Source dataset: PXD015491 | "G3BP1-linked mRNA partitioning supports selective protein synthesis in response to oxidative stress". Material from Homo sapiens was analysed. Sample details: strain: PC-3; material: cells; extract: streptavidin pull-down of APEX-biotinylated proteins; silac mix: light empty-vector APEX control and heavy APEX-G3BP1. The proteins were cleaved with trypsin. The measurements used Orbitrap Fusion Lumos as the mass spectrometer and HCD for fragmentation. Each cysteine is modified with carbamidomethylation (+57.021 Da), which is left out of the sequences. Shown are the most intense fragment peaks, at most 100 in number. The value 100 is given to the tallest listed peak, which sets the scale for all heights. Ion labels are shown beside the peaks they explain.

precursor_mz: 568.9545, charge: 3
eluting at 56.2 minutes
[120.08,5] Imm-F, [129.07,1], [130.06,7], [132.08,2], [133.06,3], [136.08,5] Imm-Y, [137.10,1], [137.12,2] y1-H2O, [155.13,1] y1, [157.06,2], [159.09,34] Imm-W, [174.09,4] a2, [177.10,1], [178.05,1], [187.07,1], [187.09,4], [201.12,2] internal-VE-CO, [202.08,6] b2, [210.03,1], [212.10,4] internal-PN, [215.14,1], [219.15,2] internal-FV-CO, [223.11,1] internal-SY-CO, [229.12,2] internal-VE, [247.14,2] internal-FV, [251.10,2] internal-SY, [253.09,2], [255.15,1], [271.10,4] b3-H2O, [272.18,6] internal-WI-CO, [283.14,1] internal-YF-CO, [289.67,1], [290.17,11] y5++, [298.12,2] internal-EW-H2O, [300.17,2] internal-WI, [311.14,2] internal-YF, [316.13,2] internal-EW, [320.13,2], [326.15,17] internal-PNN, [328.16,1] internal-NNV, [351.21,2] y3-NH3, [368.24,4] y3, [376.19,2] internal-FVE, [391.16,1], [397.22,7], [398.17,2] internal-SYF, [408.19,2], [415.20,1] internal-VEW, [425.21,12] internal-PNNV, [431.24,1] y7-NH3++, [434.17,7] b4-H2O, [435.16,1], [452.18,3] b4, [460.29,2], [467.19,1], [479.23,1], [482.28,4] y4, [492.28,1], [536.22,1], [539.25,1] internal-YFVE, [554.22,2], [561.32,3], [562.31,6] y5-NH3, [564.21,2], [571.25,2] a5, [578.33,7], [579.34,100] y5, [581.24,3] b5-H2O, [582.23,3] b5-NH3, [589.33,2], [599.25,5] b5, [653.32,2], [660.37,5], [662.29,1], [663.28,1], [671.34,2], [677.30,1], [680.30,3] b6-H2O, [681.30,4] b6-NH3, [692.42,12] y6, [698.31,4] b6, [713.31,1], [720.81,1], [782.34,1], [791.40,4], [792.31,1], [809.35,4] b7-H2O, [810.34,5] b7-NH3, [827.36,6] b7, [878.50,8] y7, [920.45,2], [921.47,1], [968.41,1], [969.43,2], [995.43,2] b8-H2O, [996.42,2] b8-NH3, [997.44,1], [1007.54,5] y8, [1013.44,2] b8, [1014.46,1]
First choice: NSSYFVEWIPNNVK(+8), probability 0.99
Mods: a heavy SILAC label on K14
Calculated mass: 1703.8399 Da
Mass error: +1.1 ppm
Cleavages seen: 10 of 13